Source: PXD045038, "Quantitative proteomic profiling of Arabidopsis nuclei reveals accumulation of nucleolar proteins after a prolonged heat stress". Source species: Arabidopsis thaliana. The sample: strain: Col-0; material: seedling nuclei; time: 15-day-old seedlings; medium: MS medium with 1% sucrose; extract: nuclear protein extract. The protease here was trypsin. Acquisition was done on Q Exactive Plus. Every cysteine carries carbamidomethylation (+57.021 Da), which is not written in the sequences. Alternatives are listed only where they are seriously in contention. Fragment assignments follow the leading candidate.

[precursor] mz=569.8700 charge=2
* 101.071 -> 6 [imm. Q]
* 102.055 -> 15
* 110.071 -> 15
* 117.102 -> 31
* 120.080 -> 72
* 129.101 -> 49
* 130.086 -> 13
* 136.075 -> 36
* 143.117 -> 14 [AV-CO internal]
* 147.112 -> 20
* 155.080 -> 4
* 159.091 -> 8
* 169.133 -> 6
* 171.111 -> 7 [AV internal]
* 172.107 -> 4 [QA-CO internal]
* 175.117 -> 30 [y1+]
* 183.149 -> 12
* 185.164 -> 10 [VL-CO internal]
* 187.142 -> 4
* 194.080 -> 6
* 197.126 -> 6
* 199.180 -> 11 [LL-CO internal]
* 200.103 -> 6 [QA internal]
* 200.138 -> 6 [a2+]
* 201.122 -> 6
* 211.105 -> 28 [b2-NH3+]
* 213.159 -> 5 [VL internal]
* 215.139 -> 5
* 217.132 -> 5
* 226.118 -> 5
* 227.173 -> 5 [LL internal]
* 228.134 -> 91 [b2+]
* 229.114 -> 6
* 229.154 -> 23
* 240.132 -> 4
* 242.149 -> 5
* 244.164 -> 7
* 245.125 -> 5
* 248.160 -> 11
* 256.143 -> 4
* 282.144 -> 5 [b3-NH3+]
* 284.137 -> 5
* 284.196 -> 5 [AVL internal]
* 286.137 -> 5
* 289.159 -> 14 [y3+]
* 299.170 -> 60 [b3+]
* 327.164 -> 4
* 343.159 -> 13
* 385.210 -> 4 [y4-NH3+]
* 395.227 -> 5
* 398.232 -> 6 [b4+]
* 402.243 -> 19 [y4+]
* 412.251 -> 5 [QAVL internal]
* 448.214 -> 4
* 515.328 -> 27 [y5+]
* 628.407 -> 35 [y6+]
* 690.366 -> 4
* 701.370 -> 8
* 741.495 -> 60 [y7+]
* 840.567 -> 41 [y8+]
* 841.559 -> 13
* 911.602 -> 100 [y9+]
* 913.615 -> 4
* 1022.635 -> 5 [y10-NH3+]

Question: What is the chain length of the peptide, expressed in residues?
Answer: Its length is 11 residues.

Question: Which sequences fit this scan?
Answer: VQAVLLLLGGR
Confidence: 0.99

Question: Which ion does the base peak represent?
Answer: The m/z 911.602 peak is y9+, meaning the last 9 residues (AVLLLLGGR), charge 1+.

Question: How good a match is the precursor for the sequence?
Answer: The error is +1.8 ppm, given a calculated m/z of 569.8690.